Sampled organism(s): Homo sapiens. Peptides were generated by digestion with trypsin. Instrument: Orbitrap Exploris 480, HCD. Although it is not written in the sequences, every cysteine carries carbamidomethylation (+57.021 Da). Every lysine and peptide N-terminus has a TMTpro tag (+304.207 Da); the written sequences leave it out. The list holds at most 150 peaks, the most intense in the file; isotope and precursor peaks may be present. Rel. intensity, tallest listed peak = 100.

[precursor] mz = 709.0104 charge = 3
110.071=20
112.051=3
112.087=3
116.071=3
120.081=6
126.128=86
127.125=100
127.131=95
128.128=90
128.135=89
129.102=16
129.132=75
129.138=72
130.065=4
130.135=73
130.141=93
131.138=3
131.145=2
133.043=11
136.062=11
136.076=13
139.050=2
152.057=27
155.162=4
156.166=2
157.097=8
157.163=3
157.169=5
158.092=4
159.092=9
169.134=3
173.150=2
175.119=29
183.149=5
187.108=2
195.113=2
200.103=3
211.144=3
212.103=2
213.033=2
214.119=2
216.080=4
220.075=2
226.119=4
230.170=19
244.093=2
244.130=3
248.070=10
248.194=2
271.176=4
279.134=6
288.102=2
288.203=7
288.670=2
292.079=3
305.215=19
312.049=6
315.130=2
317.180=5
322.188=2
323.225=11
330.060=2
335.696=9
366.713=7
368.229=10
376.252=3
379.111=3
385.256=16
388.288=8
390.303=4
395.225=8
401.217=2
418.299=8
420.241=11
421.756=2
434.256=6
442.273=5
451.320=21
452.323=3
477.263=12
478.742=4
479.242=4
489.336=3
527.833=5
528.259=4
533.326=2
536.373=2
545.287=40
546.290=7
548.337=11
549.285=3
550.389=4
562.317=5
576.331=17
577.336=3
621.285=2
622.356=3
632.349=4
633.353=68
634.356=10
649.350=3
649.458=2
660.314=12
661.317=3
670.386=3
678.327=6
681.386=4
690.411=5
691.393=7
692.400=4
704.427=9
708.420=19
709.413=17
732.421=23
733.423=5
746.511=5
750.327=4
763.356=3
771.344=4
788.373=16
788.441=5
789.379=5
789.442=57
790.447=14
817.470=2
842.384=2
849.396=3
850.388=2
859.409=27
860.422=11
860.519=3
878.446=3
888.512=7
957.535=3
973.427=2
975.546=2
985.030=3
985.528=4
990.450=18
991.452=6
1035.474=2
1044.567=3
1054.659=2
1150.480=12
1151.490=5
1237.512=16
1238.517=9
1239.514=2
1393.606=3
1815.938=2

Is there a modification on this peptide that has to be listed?
No.

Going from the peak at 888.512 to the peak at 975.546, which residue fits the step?
Taking the difference yields 87.034, in agreement with serine (S), residue mass 87.032.

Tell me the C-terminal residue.
R (arginine).

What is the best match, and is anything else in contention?
DGVGVGVSCMAQDCPLR [99%]

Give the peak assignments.
- immonium R-NH3, 112.087
- tag reporter, 126.128
- tag reporter, 127.125
- tag reporter, 127.131
- tag reporter, 128.128
- tag reporter, 128.135
- internal GV-CO, 129.102
- tag reporter, 129.132
- tag reporter, 129.138
- tag reporter, 130.135
- tag reporter, 130.141
- tag reporter, 131.138
- tag reporter, 131.145
- immonium C(cam), 133.043
- internal GV, 157.097
- y1-NH3, 158.092
- y1, 175.119
- internal PL-CO, 183.149
- internal VS, 187.108
- internal AQ, 200.103
- internal PL, 211.144
- internal GVG, 214.119
- internal SC-CO, 220.075
- internal GVS-H2O, 226.119
- internal QD, 244.093
- internal GVS, 244.130
- internal SC, 248.070
- y2-NH3, 271.176
- y2, 288.203
- internal CM, 292.079
- whole tag, 305.215
- internal AQD, 315.130
- y3-NH3, 368.229
- internal SCM, 379.111
- y3, 385.256
- b1, 420.241
- b2, 477.263
- y4-NH3, 528.259
- y4, 545.287
- y4 isotope, 546.290
- a3, 548.337
- b3, 576.331
- b3 isotope, 577.336
- b4, 633.353
- b4 isotope, 634.356
- y5, 660.314
- y5 isotope, 661.317
- a5, 704.427
- b5, 732.421
- b5 isotope, 733.423
- y6-NH3, 771.344
- y6, 788.373
- y6 isotope, 789.379
- b6, 789.442
- b6 isotope, 790.447
- y7-NH3, 842.384
- y7, 859.409
- a7, 860.519
- b7, 888.512
- b8-H2O, 957.535
- y8-NH3, 973.427
- b8, 975.546
- y8, 990.450
- y8 isotope, 991.452
- y9, 1150.480
- y9 isotope, 1151.490
- y10, 1237.512
- y10 isotope, 1238.517
- y10 2nd isotope, 1239.514
- y12, 1393.606
Probable co-eluting peptide: EDEISPPPPNPVVK, 3+, precursor 709.40. Ions: y1 451.320, b2 549.285, y2 550.389, y3 649.458, b3 678.327, y4 746.511, b5 878.446, y7 1054.659